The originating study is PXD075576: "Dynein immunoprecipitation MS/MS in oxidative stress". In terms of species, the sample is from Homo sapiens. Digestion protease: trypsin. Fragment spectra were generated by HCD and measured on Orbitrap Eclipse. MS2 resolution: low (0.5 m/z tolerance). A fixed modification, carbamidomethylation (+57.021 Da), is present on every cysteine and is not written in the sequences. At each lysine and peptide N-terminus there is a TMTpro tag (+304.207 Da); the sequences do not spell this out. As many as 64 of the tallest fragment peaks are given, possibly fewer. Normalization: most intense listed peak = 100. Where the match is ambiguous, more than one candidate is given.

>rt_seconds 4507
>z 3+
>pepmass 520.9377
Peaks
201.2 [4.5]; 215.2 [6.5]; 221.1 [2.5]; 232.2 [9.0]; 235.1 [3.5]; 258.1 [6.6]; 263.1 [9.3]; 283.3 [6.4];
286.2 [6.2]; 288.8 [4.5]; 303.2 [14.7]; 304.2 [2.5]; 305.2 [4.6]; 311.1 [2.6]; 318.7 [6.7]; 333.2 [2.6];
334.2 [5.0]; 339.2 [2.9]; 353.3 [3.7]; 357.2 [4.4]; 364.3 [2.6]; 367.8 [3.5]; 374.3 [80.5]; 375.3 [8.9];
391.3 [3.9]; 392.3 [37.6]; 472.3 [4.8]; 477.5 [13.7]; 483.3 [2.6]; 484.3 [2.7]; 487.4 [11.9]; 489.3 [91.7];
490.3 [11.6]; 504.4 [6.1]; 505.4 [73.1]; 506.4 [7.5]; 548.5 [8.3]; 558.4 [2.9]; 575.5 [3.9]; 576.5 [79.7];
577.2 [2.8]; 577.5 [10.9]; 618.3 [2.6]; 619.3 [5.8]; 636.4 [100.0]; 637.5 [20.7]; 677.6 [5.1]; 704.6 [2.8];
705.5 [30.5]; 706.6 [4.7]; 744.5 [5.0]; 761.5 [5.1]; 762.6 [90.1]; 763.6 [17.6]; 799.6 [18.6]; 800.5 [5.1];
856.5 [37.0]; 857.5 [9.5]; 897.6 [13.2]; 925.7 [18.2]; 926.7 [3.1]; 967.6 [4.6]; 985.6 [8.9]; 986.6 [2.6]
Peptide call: SLAEGYFDAAGR, 0.99
Modified residues: only the fixed ones | Chemical formula: C63[13C]7H106N16[15N]2O22 | Error: +0.5 ppm | Explained intensity: 87% | Cleavages seen: 10 of 11 | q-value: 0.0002 | Taxon: Homo sapiens | Precursor neutral mass: 1559.791 Da
Peak labels: 232.2: y2 | 303.2: y3 | 374.3: y4 | 489.3: y5 | 636.4: y6 | 318.7: y6^2+ | 799.6: y7 | 856.5: y8 | 985.6: y9 | 392.3: b1 | 505.4: b2 | 576.5: b3 | 705.5: b4 | 762.6: b5 | 925.7: b6 | 215.2: y2-NH3 | 472.3: y5-NH3 | 967.6: y9-H2O | 487.4: b2-H2O | 744.5: b5-H2O | 364.3: a1 | 477.5: a2 | 548.5: a3 | 897.6: a6 | 375.3: y4 isotope | 490.3: y5 isotope | 506.4: b2 isotope | 637.5: y6 isotope | 706.6: b4 isotope | 763.6: b5 isotope | 800.5: y7 isotope | 857.5: y8 isotope | 926.7: b6 isotope | 986.6: y9 isotope